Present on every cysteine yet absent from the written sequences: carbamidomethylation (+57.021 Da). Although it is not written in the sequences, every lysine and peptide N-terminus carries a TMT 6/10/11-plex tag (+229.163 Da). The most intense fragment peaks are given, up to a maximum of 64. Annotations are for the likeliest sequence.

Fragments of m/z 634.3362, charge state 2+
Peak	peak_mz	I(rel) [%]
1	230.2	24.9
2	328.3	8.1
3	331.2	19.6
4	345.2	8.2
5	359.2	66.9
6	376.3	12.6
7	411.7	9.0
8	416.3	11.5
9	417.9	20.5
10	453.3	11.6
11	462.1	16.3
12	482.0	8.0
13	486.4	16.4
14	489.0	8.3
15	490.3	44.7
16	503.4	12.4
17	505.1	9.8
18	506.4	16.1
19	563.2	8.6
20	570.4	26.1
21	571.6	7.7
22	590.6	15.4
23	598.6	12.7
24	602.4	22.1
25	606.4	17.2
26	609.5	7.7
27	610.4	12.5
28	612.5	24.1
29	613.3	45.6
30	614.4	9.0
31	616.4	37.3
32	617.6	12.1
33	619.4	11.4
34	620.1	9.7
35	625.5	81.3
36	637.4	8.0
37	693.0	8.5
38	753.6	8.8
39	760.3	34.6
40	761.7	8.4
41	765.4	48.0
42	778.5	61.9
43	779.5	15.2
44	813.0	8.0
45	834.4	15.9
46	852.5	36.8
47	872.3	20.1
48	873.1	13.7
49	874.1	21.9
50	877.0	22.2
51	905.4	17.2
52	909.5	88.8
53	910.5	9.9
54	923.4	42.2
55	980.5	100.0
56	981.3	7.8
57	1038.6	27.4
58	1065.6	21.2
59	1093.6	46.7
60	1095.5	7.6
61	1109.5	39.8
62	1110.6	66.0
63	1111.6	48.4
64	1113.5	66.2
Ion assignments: 345.2 y3, 416.3 y4, 503.4 y5, 778.5 y7, 909.5 y8, 359.2 b1, 490.3 b2, 637.4 b3, 765.4 b4, 852.5 b5, 923.4 b6, 980.5 b7, 1093.6 b8, 619.4 b3-H2O, 834.4 b5-H2O, 905.4 b6-H2O, 331.2 a1, 609.5 a3, 1065.6 a8, 625.5 prec-H2O++, 779.5 y7 iso1, 910.5 y8 iso1
Possible sequences:
1. EMFQSAGIR: confident
Calculated mass: 1266.6593 Da; Precursor error: -1.2 ppm; Explained intensity: 48%; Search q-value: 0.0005; Source protein: CCA tRNA nucleotidyltransferase 1, mitochondrial (TRNT1, Q96Q11); Measured neutral mass: 1266.658 Da; Residues whose order the peaks leave open: none

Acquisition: This sample is of Homo sapiens origin. The sample: fraction: 5. Cleaved with trypsin. Tandem mass spectra were obtained on Orbitrap Fusion Lumos by means of CID fragmentation. Fragment m/z values are accurate only to about 0.5.